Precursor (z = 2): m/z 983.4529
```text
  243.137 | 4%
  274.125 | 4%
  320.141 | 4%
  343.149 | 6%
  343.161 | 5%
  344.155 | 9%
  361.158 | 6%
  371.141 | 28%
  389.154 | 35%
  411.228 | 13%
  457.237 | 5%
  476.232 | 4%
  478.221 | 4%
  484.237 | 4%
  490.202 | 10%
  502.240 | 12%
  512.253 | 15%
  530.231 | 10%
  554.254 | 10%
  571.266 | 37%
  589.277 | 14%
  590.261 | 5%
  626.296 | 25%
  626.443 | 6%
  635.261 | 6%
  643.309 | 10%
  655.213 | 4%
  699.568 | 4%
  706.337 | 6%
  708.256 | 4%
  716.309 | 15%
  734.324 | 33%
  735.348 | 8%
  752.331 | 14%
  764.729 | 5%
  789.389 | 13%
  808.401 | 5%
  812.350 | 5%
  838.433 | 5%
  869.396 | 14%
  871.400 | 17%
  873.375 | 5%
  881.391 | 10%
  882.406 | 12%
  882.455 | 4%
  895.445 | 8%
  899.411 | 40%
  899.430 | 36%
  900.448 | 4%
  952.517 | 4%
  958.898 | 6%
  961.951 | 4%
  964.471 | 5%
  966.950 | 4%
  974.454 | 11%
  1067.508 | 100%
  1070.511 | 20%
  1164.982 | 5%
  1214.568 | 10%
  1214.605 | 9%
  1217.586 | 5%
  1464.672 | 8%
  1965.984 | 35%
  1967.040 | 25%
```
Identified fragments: y4 512.253, y5 626.296, y9 1067.508, y10 1214.568, y12 1464.672, y13 2+ 789.389, y14 2+ 869.396, b3 389.154, b4 502.240, b5 589.277, b6 752.331, b7 899.411, b3-H2O 371.141, b4-H2O 484.237, b5-H2O 571.266, b6-H2O 734.324, b7-H2O 881.391, a3 361.158, p-H2O 2+ 974.454, int. C(cam)L 274.125
Peptide call: EVC(cam)LSYFPVNMNYSSR [strong]
Chemical formula: C86H128N22O27S2
Bond coverage: 8 of 15
Neutral mass: 1964.891 Da

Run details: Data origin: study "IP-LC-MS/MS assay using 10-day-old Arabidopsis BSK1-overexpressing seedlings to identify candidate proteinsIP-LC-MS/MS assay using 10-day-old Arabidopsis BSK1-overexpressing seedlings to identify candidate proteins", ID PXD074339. Biological source: Arabidopsis thaliana. Sample conditions: material: seedlings; time: 10 days; extract: anti-GFP immunoprecipitation. Proteins were digested with trypsin. Acquired on timsTOF Pro with CID.